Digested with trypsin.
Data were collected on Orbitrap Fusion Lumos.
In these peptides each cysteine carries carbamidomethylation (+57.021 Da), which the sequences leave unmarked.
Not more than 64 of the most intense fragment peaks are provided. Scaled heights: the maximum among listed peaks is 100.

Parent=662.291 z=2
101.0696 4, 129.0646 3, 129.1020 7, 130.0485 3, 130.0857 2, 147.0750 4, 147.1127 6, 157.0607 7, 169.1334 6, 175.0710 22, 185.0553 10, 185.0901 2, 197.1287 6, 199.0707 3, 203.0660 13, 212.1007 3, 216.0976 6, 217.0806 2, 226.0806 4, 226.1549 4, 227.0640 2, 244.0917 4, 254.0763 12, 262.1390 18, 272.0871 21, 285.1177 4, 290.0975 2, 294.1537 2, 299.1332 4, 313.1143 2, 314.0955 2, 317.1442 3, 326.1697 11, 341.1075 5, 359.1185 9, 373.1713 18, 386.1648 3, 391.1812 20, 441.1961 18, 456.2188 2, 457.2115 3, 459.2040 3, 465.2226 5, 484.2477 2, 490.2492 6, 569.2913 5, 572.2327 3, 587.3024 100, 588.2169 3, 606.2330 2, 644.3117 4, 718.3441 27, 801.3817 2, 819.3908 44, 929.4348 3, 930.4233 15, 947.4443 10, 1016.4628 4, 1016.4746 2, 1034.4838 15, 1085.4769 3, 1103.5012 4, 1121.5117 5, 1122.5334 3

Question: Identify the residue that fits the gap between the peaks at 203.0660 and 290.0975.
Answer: The residue matching the gap of 87.0315 is serine (S), residue mass 87.0320.

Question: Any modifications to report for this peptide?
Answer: None to report.

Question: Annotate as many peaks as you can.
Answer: 147.1127 is y1 +K, 262.1390 is y2 +D, 391.1812 is y3 +E, 490.2492 is y4 +V, 587.3024 is y5 +P, 718.3441 is y6 +M, 819.3908 is y7 +T, 947.4443 is y8 +Q, 1034.4838 is y9 +S, 1121.5117 is y10 +S, 203.0660 is b2 +DS, 290.0975 is b3 +S, 606.2330 is b6 +SQT, 129.1020 is y1-H2O, 130.0857 is y1-NH3, 373.1713 is y3-H2O, 569.2913 is y5-H2O, 801.3817 is y7-H2O, 929.4348 is y8-H2O, 930.4233 is y8-NH3, 465.2226 is y8-H2O++, 1016.4746 is y9-H2O, 1103.5012 is y10-H2O, 185.0553 is b2-H2O, 272.0871 is b3-H2O, 359.1185 is b4-H2O, 175.0710 is a2, 169.1334 is internal PV-CO, 197.1287 is internal PV, 216.0976 is internal SQ, 299.1332 is internal SQT-H2O, 317.1442 is internal SQT, 326.1697 is internal PVE, 441.1961 is internal PVED, 457.2115 is internal MPVE, 101.0696 is Imm-Q

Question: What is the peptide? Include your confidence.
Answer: DSSSQTMPVEDK
Chance of being right: 99%
Other candidates: none

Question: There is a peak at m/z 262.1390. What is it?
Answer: Ion y2 is the peak at m/z 262.1390: the last 2 residues (DK), charge 1+.